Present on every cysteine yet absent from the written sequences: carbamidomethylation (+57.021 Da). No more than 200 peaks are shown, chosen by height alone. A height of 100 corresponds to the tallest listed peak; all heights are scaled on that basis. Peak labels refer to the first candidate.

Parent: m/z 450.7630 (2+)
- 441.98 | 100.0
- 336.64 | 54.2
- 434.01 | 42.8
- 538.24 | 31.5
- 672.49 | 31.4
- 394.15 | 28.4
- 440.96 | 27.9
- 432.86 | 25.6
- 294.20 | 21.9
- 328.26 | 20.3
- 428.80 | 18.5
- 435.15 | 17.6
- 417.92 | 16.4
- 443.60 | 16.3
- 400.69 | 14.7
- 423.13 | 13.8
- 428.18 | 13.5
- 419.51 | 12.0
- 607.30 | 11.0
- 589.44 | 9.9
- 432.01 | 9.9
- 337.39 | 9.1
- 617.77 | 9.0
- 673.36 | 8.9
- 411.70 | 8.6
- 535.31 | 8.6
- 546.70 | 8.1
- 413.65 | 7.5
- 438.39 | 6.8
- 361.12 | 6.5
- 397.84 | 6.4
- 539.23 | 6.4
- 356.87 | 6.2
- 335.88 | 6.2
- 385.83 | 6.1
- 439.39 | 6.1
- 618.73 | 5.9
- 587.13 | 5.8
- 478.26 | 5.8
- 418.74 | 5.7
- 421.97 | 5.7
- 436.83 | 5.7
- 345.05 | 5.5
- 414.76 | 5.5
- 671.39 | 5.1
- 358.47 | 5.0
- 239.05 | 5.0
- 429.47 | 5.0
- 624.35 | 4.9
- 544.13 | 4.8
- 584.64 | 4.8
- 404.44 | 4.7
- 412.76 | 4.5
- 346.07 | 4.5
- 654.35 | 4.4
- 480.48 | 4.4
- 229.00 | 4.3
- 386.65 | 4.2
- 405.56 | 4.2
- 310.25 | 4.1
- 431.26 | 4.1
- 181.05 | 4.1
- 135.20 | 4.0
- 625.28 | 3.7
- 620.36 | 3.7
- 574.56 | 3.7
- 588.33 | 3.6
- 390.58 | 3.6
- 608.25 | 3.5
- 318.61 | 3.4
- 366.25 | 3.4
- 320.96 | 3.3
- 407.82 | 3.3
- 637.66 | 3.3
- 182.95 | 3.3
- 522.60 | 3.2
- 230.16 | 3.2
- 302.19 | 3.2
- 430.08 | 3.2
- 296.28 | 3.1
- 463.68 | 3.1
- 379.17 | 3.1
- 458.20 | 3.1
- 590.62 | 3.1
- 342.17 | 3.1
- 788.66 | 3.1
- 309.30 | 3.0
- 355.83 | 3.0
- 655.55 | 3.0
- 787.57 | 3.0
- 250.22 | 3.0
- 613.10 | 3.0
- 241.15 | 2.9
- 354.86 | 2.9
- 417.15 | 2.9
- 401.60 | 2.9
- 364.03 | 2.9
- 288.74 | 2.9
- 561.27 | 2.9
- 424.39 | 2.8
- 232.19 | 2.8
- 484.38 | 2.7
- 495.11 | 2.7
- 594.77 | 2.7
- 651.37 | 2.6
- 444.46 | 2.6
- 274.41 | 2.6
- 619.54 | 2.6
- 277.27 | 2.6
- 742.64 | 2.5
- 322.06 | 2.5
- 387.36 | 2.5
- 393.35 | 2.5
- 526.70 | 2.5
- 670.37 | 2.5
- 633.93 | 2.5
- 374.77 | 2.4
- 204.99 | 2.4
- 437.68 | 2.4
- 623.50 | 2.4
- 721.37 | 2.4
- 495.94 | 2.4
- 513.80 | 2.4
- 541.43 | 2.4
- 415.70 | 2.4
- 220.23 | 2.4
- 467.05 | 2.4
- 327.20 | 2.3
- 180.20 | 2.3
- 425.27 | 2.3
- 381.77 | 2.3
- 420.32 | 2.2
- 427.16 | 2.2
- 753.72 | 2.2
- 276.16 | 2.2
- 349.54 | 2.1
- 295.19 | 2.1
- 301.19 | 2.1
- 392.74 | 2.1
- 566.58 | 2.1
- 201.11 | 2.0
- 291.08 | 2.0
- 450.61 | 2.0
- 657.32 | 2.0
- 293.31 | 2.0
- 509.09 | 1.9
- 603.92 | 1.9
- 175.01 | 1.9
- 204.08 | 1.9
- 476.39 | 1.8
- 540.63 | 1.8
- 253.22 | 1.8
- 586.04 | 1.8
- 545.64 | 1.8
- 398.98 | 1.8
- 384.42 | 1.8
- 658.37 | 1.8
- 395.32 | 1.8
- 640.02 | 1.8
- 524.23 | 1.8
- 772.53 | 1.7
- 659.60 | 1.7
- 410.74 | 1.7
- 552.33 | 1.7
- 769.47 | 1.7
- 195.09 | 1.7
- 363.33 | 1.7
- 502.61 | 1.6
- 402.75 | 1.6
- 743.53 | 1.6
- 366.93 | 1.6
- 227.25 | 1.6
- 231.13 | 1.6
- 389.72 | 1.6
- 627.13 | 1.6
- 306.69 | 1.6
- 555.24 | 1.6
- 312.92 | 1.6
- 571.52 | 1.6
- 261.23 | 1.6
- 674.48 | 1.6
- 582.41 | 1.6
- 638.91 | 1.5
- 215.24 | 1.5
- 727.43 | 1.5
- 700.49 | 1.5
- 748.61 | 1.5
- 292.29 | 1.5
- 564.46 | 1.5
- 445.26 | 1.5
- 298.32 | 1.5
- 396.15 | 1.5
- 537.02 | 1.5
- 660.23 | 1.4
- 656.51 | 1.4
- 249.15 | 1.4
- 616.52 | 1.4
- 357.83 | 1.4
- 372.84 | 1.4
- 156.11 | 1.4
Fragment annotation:
mz,ion
294.20,y2
423.13,y3
538.24,y4
672.49,y5
336.64,y5²⁺
394.15,y6²⁺
478.26,b4
607.30,b5
201.11,a2
441.98,p-H2O²⁺
539.23,y4 13C
608.25,b5 13C
673.36,y5 13C
Peptide matches:
  LDK[Label:13C(6)]DEIR[Label:13C(6)] 0.99
Modified residues: a heavy SILAC label on K3 and a heavy SILAC label on R7
Elemental formula: C25[13C]12H65N11O14
Calculated mass: 899.5115 Da
Intensity explained: 29%
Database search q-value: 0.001
Protein: Reticulocalbin-1 (RCN1, Q15293)
Location: 264-270
Organism: Homo sapiens
Residues the ladder does not order: I6-R7

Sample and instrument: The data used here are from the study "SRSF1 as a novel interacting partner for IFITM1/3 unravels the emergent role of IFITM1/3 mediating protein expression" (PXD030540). The specimen is from Homo sapiens. Sample conditions: strain: SiHa; material: cell lysate streptavidin pull-down eluate; time: 24 h after transfection; extract: streptavidin affinity purification; silac mix: SBP-IFITM1 pull-down vs SBP-empty vector pull-down. Proteins were subjected to digestion with trypsin. The fragmentation method was CID, and the measurements were made on LTQ Orbitrap Elite. Fragment masses are of low resolution, good to about 0.5 m/z.